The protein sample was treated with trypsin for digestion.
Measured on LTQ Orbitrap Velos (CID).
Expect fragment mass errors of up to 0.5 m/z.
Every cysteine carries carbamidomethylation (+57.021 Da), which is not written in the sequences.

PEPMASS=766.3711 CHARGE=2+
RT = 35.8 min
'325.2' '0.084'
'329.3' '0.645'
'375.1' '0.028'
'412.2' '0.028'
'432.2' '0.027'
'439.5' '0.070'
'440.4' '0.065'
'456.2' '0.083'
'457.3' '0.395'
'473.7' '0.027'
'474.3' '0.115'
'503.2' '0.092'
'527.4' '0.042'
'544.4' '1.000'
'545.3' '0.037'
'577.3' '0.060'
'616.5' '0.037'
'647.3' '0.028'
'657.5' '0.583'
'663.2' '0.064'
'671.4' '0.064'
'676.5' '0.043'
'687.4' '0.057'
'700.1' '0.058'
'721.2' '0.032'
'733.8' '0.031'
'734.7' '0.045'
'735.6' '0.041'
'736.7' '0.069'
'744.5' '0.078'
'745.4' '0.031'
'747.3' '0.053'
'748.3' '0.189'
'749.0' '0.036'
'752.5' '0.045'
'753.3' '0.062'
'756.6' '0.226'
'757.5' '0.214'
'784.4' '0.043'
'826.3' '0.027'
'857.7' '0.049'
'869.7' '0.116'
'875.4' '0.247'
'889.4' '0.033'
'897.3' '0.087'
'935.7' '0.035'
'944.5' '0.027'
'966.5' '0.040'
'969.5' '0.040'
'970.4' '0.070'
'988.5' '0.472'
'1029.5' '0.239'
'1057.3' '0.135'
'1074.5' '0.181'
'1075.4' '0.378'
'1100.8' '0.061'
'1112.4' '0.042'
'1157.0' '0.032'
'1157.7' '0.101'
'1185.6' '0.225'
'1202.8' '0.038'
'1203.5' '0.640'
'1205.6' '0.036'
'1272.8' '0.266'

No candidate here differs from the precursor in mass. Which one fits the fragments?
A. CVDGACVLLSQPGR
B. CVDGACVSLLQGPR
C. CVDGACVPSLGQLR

The answer is A, CVDGACVLLSQPGR. The b and y ion matches total 17 for A, 13 for B and 10 for C.

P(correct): 0.99
Peak annotations:
y5: 544.4
y3: 329.3
b11: 1203.5
y6: 657.5
b9: 988.5
y4: 457.3
b10: 1075.4
y12: 1272.8
b8: 875.4
y9: 1029.5
b11-18: 1185.6
b10-18: 1057.3
y8: 869.7
y11: 1157.7
b5: 503.2
b9-18: 970.4
b6: 663.2
y7-18: 752.5
y5-17: 527.4
y5+i: 545.3
b3: 375.1
b4: 432.2